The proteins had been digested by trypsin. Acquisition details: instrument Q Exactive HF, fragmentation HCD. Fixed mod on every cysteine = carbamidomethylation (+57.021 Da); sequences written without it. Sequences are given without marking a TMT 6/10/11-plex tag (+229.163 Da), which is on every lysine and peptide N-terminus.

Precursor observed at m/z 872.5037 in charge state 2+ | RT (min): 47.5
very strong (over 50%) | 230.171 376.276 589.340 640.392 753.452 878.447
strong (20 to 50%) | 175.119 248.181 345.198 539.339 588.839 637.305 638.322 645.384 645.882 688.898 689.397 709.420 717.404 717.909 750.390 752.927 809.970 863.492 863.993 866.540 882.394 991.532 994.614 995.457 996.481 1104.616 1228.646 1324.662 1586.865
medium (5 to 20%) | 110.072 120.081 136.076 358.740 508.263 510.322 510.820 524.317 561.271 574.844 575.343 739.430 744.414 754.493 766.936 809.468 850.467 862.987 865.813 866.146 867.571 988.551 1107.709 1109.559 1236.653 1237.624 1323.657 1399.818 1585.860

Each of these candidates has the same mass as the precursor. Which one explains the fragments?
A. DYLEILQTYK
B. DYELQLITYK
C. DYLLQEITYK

Best fit: B

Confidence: very high
Identified fragments: [(376.28, "y1"), (539.34, "y2"), (640.39, "y3"), (994.61, "y6"), (1107.71, "y7"), (1399.82, "y9"), (345.20, "b1"), (508.26, "b2"), (637.31, "b3"), (750.39, "b4"), (878.45, "b5"), (991.53, "b6"), (1104.62, "b7"), (863.49, "precursor-H2O 2+"), (863.99, "precursor-NH3 2+"), (136.08, "imm. Y"), (230.17, "cleaved tag")]